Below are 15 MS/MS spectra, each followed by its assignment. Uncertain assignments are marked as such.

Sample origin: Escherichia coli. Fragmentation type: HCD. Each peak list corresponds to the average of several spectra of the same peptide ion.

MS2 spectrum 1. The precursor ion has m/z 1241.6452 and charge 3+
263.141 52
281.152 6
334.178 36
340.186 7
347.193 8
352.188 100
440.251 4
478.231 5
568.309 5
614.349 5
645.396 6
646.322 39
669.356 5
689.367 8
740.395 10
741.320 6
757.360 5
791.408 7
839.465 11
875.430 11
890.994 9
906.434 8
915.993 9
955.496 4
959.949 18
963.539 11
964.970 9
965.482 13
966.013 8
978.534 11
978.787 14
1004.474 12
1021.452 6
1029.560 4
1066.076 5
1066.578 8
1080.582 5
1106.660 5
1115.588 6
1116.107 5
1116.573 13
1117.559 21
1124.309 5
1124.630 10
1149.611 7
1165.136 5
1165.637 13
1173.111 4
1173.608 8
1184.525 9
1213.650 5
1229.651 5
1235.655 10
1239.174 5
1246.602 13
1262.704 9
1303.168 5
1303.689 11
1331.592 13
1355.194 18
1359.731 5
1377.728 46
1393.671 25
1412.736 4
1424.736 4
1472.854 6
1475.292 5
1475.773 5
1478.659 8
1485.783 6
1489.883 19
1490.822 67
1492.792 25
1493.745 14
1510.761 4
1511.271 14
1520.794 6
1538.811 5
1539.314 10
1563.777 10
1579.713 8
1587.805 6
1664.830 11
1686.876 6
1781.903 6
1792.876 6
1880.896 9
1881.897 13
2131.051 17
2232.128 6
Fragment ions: y6 645.396 | y24++ 1355.194 | y27++ +AFI 1520.794 | y11-H2O 1246.602 | y14-H2O 1587.805 | y21-H2O++ 1213.650 | b12-NH3 1165.637 | b13-NH3 1262.704 | b21-NH3++ 1115.588 | precursor-H2O+++ 1235.655 | b21-NH3++ isotope 1116.107
Rank 1: LVDNGAIAFIPAPFLHAVRDELVC[+57.0215]SQEN[+0.9840]GTVQIK (prob. 0.55); alternatively LNSPWAEQARQLVDANSTITSALHTLFLQRWR (prob. 0.10); alternatively LVDN[+0.9840]GAIAFIPAPFLHAVRDELVC[+57.0215]SQENGTVQIK (prob. 0.05)

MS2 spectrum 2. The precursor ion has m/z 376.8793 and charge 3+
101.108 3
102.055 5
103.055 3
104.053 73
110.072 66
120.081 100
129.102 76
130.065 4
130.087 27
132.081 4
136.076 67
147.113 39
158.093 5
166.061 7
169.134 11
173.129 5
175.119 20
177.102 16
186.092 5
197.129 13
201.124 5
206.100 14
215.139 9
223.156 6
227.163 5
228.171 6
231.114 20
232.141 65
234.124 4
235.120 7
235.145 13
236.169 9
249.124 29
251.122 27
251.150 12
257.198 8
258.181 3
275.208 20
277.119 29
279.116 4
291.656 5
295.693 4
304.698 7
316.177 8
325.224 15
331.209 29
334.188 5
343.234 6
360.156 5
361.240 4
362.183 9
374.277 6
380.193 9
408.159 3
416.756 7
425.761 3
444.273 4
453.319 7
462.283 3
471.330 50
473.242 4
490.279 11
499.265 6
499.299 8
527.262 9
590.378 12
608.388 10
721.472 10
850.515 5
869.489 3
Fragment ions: y1 +K 147.113 | y2 +K 275.208 | y3 +V 374.277 | y4 +P 471.330 | y4++ 236.169 | y5 +H 608.388 | y5++ 304.698 | y6 +I 721.472 | y6++ 361.240 | y7 +E 850.515 | y7++ 425.761 | y8++ +F 499.299 | b2 +MF 279.116 | b3 +E 408.159 | y1-H2O 129.102 | y1-NH3 130.087 | y2-H2O 257.198 | y2-NH3 258.181 | y4-H2O 453.319 | y7-H2O++ 416.756 | a2 251.122 | int. PV-CO 169.134 | int. PV 197.129 | int. IH-CO 223.156 | int. VK 228.171 | int. HP 235.120 | int. FE-CO 249.124 | int. IH 251.150 | int. FE 277.119 | int. PVK 325.224 | int. HPV 334.188 | int. EIH-H2O 362.183 | int. EIH 380.193 | int. HPVK 462.283 | int. FEIH 527.262 | immonium K 101.108 | immonium E 102.055 | immonium M 104.053 | immonium H 110.072 | immonium F 120.081
Rank 1: MFEIHPVKK (prob. 0.99)
Mods: none

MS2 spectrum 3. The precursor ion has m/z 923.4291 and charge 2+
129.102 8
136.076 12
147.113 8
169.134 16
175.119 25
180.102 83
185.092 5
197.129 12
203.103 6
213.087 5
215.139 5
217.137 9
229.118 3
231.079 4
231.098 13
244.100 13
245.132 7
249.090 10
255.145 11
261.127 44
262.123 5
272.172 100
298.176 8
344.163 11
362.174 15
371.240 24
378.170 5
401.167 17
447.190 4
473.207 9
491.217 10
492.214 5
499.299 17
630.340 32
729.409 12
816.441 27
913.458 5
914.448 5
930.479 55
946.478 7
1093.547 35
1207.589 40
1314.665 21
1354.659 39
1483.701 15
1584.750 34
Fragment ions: y1 +R 175.119 | y2 +P 272.172 | y3 +V 371.240 | y4 +Q 499.299 | y5 +M 630.340 | y6 +V 729.409 | y7 +S 816.441 | y8 +N 930.479 | y9 +Y 1093.547 | b2 +LM[+15.9949] 261.127 | b3 +T 362.174 | b4 +E 491.217 | y2-NH3 255.145 | y8-NH3 913.458 | b2-CH4SO 197.129 | b3-CH4SO 298.176 | b3-H2O 344.163 | b4-H2O 473.207 | int. TE-CO 203.103 | int. TE-H2O 213.087 | int. M[+15.9949]T-H2O 231.079 | int. TE 231.098 | int. M[+15.9949]T 249.090 | int. TEF 378.170 | immonium Y 136.076 | b4 isotope 492.214 | y8-NH3 isotope 914.448
Rank 1: LM[+15.9949]TEFN[+0.9840]YNSVMQVPR (prob. 0.99)
Mods: oxidation on M2 and deamidation on N6

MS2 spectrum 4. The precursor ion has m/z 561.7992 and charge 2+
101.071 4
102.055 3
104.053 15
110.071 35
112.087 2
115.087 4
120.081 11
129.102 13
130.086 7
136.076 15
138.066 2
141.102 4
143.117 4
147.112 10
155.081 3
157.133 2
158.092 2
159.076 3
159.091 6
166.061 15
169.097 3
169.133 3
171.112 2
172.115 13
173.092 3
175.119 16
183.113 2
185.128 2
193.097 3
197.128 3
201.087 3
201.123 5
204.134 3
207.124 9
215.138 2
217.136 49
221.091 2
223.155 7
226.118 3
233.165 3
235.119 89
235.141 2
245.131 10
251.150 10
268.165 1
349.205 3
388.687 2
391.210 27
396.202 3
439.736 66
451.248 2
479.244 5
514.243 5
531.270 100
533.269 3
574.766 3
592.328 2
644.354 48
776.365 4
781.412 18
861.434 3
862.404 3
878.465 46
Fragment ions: y1 +R 175.119 | y4 +PQM 531.270 | y5 +I 644.354 | y6 +H 781.412 | y6++ 391.210 | y7 +P 878.465 | y7++ 439.736 | b2 +ML 245.131 | b4 +PH 479.244 | b5 +I 592.328 | y1-NH3 158.092 | y4-NH3 514.243 | y7-NH3 861.434 | a2 217.136 | a4 451.248 | int. PH-CO 207.124 | int. HI-CO 223.155 | int. PQ 226.118 | int. PH 235.119 | int. HI 251.150 | immonium Q 101.071 | immonium M 104.053 | immonium H 110.071 | immonium R-NH3 112.087
Rank 1: MLPHIPQMR (prob. 0.99)
Mods: none

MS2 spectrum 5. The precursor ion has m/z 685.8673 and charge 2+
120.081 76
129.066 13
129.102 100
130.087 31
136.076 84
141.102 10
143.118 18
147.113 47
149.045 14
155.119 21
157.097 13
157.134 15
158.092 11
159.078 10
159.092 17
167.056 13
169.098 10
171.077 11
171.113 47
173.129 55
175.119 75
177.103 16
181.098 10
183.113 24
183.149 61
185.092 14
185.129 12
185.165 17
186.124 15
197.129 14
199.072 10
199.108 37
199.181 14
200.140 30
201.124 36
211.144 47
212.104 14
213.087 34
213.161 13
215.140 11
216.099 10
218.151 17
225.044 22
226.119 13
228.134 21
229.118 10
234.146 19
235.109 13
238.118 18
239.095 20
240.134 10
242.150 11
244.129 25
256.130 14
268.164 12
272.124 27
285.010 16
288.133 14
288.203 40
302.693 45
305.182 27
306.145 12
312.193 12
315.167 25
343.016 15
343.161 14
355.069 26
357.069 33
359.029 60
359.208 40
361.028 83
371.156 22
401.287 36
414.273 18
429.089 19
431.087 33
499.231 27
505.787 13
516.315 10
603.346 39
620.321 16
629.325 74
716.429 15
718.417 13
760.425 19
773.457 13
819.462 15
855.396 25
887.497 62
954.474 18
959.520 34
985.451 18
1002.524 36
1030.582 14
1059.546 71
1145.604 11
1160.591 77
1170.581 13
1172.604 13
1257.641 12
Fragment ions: y1 +R 175.119 | y2 +L 288.203 | y3 +L 401.287 | y4 +D 516.315 | y5 +S 603.346 | y6 +I 716.429 | y8 +GN 887.497 | y9 +N[+0.9840] 1002.524 | y10 +G 1059.546 | y11 +T 1160.591 | y12 +P 1257.641 | y12++ 629.325 | b2 +LP 211.144 | b3 +T 312.193 | y1-NH3 158.092 | y12-H2O++ 620.321 | a2 183.149 | int. PTG-H2O 238.118 | int. PTG 256.130 | int. NIS 315.167 | int. PTGN[+0.9840] 371.156
Rank 1: LPTGN[+0.9840]GNISDLLR (prob. 0.99)
Mods: deamidation on N5

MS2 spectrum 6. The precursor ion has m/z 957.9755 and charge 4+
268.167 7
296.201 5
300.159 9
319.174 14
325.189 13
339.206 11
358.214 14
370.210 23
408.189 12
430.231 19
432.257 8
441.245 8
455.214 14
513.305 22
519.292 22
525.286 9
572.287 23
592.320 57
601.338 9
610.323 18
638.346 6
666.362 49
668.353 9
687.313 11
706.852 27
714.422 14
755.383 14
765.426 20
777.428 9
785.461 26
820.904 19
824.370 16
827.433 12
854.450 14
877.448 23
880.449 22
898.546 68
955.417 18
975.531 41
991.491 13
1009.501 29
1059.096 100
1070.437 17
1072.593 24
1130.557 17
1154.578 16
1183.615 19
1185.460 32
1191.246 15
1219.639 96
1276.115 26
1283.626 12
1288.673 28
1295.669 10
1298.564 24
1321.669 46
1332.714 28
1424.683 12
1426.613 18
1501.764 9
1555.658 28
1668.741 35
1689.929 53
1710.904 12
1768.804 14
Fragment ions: y4 572.287 | y5 +D 687.313 | y6 +H 824.370 | y7 +M 955.417 | y8 +D 1070.437 | y9 +D 1185.460 | y10 +I 1298.564 | y11 +Q 1426.613 | y12 +E 1555.658 | y13 +L 1668.741 | y16++ +TLV 991.491 | y22++ 1276.115 | b3 +LQQ 370.210 | b4 +A 441.245 | b7 +GPA 666.362 | b17-NH3++ 880.449 | b21-NH3++ 1072.593
Rank 1: LQQAGPAWIQGKPAGSWATLVLEQIDDMHDYYAR (prob. 0.90)
Mods: none

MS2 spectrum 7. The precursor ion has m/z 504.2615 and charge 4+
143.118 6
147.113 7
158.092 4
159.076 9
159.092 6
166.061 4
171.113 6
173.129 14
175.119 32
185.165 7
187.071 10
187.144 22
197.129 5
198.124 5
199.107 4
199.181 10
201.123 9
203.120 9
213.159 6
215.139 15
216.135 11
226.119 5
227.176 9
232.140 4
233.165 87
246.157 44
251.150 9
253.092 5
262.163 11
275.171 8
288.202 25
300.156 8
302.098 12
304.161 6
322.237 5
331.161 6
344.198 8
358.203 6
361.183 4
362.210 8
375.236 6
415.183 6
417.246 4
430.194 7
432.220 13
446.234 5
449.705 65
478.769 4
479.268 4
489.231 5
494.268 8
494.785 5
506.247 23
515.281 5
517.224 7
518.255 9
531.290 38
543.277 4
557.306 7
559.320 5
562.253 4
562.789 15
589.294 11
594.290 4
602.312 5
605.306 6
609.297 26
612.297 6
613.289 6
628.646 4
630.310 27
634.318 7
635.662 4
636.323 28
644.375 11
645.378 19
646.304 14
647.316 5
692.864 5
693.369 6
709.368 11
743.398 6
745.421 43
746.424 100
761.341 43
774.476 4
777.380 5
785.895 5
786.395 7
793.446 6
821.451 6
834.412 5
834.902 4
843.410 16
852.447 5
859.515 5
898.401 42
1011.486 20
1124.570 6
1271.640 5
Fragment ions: y1 +R 175.119 | y2 +E 304.161 | y3 +L 417.246 | y4 +N 531.290 | y6 +DD 761.341 | y7 +H 898.401 | y7++ 449.705 | y8 +L 1011.486 | y8++ 506.247 | y9 +L 1124.570 | y9++ 562.789 | y10 +F 1271.640 | y10++ 636.323 | y11++ +I 692.864 | y13++ +GE 785.895 | y14++ +D 843.410 | y15+++ +K 605.306 | y16+++ +S 634.318 | b2 +LS 201.123 | b6 630.310 | b7 +I 743.398 | y1-NH3 158.092 | y13-NH3++ 777.380 | y14-H2O++ 834.412 | y14-NH3++ 834.902 | b6-H2O 612.297 | b6-NH3 613.289 | a2 173.129 | a6 602.312 | int. GEI 300.156 | int. DGE 302.098 | int. SKD 331.161 | int. DGEI 415.183 | int. KDGE 430.194 | int. LLHD 479.268 | y11++ isotope 693.369 | y13++ isotope 786.395
Rank 1: LSKDGEIFLLHDDNLER (prob. 0.99)
Mods: none

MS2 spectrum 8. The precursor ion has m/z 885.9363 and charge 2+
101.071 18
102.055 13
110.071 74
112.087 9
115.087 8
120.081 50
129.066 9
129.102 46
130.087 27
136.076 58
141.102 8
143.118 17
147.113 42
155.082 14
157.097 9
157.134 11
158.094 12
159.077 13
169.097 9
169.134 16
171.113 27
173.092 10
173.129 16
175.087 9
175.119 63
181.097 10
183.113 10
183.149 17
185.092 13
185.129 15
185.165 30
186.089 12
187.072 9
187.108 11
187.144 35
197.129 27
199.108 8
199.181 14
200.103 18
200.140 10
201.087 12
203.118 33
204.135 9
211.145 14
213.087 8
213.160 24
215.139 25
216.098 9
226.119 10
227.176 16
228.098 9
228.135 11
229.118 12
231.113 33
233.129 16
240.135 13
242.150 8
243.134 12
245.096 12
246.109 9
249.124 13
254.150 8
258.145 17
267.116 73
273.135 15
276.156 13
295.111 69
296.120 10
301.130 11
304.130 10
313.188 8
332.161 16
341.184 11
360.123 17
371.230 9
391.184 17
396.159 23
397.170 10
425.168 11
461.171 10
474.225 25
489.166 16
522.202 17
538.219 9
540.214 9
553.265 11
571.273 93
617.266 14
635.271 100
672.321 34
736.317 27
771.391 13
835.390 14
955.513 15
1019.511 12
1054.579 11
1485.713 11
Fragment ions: y1 +K 147.113 | y2 +E 276.156 | y3 +D 391.184 | y4 +M[+15.9949] 538.219 | y5 +P 635.271 | y6 +T 736.317 | y7 +V 835.390 | y9 +AI 1019.511 | b2 +M[+15.9949]F 295.111 | b3 +T 396.159 | b5 +GS 540.214 | y1-H2O 129.102 | y1-NH3 130.087 | y2-H2O 258.145 | y4-CH4SO 474.225 | y5-CH4SO 571.273 | y5-H2O 617.266 | y6-CH4SO 672.321 | y7-CH4SO 771.391 | y9-CH4SO 955.513 | y10-CH4SO 1054.579 | b2-CH4SO 231.113 | b3-CH4SO 332.161 | b5-H2O 522.202 | a2 267.116 | int. TGS-H2O 228.098 | int. TGS 246.109 | int. PM[+15.9949]D 360.123 | int. SIVA 371.230 | int. TPM[+15.9949]D 461.171 | int. PM[+15.9949]DE 489.166 | immonium E 102.055 | immonium F 120.081 | b2 isotope 296.120
Rank 1: M[+15.9949]FTGSIVAIVTPM[+15.9949]DEK (prob. 0.99)
Mods: oxidation on M1 and oxidation on M13

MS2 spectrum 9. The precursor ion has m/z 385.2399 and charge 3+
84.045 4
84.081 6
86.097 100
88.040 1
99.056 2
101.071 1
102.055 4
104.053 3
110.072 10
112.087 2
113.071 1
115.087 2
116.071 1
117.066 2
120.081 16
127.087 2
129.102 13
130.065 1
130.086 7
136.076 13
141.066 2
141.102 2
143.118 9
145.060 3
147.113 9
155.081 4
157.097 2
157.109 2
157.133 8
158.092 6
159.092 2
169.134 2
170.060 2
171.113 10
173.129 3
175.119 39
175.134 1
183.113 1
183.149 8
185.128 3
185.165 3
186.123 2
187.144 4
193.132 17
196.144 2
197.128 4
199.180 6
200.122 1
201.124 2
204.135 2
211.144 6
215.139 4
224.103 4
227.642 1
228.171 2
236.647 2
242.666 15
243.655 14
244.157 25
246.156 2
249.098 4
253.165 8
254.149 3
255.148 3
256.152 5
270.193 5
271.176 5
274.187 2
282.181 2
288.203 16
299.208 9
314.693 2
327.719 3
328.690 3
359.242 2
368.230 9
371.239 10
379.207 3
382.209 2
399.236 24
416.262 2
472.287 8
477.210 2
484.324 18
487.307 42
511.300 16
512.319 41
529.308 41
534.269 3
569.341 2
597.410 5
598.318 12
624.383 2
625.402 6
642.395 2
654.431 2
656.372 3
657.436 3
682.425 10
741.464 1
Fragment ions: y1 +R 175.119 | y2 +L 288.203 | y3++ +P 193.132 | y4 +S 472.287 | y4++ 236.647 | y5 +G 529.308 | y6 +L 642.395 | b2 +LR 270.193 | b3 +E 399.236 | b3++ 200.122 | b4 +L 512.319 | b5 +L 625.402 | b6 +G 682.425 | y1-H2O 157.109 | y1-NH3 158.092 | y2-NH3 271.176 | y3-NH3 368.230 | y4-H2O++ 227.642 | y5-H2O 511.300 | y5-H2O++ 256.152 | y6-H2O 624.383 | b2-NH3 253.165 | b2-NH3++ 127.087 | b3-NH3 382.209 | a3 371.239 | a4 484.324 | a5 597.410 | a6 654.431 | int. GS-CO 117.066 | int. LG-CO 143.118 | int. GS 145.060 | int. LG 171.113 | int. PL-CO 183.149 | int. PL 211.144 | immonium E-H2O 84.045 | immonium L/I 86.097 | immonium E 102.055 | immonium R-NH3 112.087
Rank 1: LRELLGSPLR (prob. 0.99)
Mods: none

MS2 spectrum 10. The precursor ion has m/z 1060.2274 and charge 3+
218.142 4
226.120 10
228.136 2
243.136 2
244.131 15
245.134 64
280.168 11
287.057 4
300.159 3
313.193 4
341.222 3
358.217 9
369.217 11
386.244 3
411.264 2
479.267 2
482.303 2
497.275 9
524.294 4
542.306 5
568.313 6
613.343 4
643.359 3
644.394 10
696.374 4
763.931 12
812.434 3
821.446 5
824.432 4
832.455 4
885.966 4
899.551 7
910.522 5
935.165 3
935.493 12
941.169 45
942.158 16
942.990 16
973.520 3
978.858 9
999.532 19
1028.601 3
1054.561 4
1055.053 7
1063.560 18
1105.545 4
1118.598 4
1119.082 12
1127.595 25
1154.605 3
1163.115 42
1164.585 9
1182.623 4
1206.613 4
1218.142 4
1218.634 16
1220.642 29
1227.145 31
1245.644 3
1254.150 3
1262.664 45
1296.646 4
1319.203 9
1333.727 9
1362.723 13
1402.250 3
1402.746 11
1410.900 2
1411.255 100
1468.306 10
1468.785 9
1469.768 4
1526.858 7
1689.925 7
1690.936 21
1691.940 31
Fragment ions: y5 644.394 | y8 +LRD 1028.601 | y10++ +QE 643.359 | y12 +QI 1526.858 | y12++ 763.931 | y13++ +D 821.446 | y14++ +E 885.966 | y15++ +N 942.990 | y16++ +L 999.532 | y17++ +Q 1063.560 | y18++ +Q 1127.595 | y19++ +A 1163.115 | y20++ +Q 1227.145 | y21++ +A 1262.664 | y22++ +L 1319.203 | y23++ +S 1362.723 | y24++ +P 1411.255 | y24+++ 941.169 | y25+++ +I 978.858 | b2 +LM 245.134 | b3 +I 358.217 | b5 +PS 542.306 | y13-H2O++ 812.434 | y17-NH3++ 1055.053 | y18-H2O++ 1118.598 | y18-NH3++ 1119.082 | y19-NH3++ 1154.605 | y20-H2O++ 1218.142 | y20-NH3++ 1218.634 | y21-NH3++ 1254.150 | y24-H2O++ 1402.250 | y24-NH3++ 1402.746 | b5-H2O 524.294 | precursor-NH3+++ 1054.561 | int. LN 228.136 | int. EL 243.136 | int. LAQ 313.193 | int. PSLA 369.217 | int. IPSL 411.264 | int. PSLAQ 497.275 | int. PSLAQA 568.313
Rank 1: LMIPSLAQAQQLNEDQIQELRDIVAWR (prob. 0.99)
Mods: none

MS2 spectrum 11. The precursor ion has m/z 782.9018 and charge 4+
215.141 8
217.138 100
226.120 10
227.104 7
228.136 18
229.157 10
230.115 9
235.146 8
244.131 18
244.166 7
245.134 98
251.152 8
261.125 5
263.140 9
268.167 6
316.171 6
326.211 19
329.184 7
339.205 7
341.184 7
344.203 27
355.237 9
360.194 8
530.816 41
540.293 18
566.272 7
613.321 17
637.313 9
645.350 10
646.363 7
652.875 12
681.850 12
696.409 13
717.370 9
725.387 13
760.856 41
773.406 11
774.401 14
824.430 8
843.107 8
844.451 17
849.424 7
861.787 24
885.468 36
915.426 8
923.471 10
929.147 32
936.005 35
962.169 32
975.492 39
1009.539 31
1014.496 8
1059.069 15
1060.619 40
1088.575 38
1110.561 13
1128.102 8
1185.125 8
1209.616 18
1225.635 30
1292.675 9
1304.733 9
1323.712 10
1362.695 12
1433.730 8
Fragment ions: y5 645.350 | y6 +Q 773.406 | y7 +A 844.451 | y8 +M 975.492 | y9 +L 1088.575 | y10 +H 1225.635 | y10++ 613.321 | y11 +H 1362.695 | y11++ 681.850 | y12 +A 1433.730 | y12++ 717.370 | y17++ 936.005 | y18++ +F 1009.539 | y19++ +V 1059.069 | y25+++ 861.787 | y26+++ +A 885.468 | y27+++ +M 929.147 | y28+++ +V 962.169 | b2 +LM 245.134 | b3 +V 344.203 | a2 217.138 | int. QV 228.136 | int. HL 251.152 | int. PGL 268.167 | int. LMA 316.171 | int. PGLA 339.205 | int. LAVA 355.237 | y5 isotope 646.363
Rank 1: LMVMAGGTGGHVFPGLAVAHHLMAQGWQVR (prob. 0.99)
Mods: none

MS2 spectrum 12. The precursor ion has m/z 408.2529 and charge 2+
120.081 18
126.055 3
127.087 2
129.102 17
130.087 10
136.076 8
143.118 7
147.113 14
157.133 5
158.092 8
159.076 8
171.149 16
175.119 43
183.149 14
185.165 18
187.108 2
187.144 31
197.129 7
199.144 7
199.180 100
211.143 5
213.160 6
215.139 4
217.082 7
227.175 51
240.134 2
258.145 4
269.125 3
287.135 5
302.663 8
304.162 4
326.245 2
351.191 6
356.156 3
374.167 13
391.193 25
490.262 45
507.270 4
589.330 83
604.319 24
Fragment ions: y1 +R 175.119 | y2 +E 304.162 | y3 +S 391.193 | y4 +V 490.262 | y5 +V 589.330 | b2 +LL 227.175 | b3 +V 326.245 | y1-NH3 158.092 | y2-NH3 287.135 | y3-NH3 374.167 | a2 199.180 | int. VV-CO 171.149 | int. LV-CO 185.165 | int. VS 187.108 | int. VV 199.144 | int. LV 213.160 | int. SE 217.082
Rank 1: LLVVSER (prob. 0.99)
Mods: none

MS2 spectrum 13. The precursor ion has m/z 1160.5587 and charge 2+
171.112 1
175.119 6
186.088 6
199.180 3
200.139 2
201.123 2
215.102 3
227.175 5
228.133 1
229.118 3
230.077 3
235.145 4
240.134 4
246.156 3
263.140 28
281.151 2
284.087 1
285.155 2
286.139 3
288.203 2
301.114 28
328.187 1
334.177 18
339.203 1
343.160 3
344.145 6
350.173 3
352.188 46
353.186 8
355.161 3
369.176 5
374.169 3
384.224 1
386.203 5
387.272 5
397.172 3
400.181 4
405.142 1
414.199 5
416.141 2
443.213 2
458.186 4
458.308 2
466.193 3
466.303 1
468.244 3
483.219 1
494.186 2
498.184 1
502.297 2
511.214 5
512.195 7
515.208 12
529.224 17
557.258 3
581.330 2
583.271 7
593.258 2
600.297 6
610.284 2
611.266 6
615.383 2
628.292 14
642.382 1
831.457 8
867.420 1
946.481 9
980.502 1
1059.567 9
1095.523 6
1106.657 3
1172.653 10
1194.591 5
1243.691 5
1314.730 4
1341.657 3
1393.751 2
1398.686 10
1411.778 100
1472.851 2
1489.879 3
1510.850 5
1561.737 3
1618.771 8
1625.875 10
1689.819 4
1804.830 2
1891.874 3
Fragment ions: y1 +R 175.119 | y2 +A 246.156 | y4 +LV 458.308 | y9 1095.523 | y10 +V 1194.591 | y11 +F 1341.657 | y12 +G 1398.686 | y13 +Y 1561.737 | y14 +G 1618.771 | y16 +DA 1804.830 | y17 +S 1891.874 | b2 +LL 227.175 | a2 199.180
Rank 1: LLMASDAGYGFVC[+57.0215]TFNDLVAR (prob. 0.90)
Mods: carbamidomethylation on C13

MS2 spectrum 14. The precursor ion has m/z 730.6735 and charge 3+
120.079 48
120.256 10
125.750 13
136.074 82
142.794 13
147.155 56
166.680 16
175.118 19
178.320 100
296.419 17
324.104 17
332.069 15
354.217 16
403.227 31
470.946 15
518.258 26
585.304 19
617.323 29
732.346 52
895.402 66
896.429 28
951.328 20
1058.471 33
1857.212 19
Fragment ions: y1 +R 175.118 | y3 +LD 403.227 | y4 +D 518.258 | y5 +V 617.323 | y6 +D 732.346 | y7 +Y 895.402 | y8 +Y 1058.471 | b6 585.304 | immonium F 120.079 | immonium Y 136.074
Rank 1: M[+15.9949]AIGPVIDN[+0.9840]GFYYDVDLDR (prob. 0.90)
Mods: oxidation on M1 and deamidation on N9

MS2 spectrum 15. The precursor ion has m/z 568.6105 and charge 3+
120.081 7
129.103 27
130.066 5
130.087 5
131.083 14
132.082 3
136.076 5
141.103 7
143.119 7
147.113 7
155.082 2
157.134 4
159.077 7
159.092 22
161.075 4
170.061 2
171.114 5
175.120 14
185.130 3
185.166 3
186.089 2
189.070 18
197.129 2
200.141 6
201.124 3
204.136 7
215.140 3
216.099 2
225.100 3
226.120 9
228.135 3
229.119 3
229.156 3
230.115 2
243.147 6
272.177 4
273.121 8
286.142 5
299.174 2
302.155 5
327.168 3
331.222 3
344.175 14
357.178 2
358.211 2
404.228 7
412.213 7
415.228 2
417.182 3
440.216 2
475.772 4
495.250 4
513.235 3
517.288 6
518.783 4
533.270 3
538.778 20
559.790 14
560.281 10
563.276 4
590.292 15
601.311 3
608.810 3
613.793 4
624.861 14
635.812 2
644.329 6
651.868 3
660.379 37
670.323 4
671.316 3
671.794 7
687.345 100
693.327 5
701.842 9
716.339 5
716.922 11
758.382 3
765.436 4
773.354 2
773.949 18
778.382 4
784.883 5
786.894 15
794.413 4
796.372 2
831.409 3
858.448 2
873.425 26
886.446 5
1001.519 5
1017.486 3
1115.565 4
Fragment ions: y1 +R 175.120 | y3 +TQ 404.228 | y4 +E 533.270 | y5 +G 590.292 | y6 +P 687.345 | y6++ 344.175 | y7 +W 873.425 | y8 +K 1001.519 | y9 +N 1115.565 | y10++ +T 608.810 | y11++ +A 644.329 | y12++ +D 701.842 | y13++ +L 758.382 | y14++ +G 786.894 | b2 +MG 189.070 | b3 +L 302.155 | b4 +D 417.182 | b8 831.409 | b9 +W 1017.486 | y6-NH3 670.323 | y11-NH3++ 635.812 | y12-NH3++ 693.327 | y14-NH3++ 778.382 | a2 161.075 | int. GL-CO 143.119 | int. PG 155.082 | int. GL 171.114 | int. LD-CO 201.124 | int. TN 216.099 | int. LD 229.119 | int. TQ 230.115 | int. NK 243.147 | int. GLD 286.142 | int. GLDA 357.178 | int. ATNK 415.228 | int. PGETQ 513.235 | immonium W 159.092 | y6-NH3 isotope 671.316
Rank 1: MGLDATNKWPGETQR (prob. 0.99)
Mods: none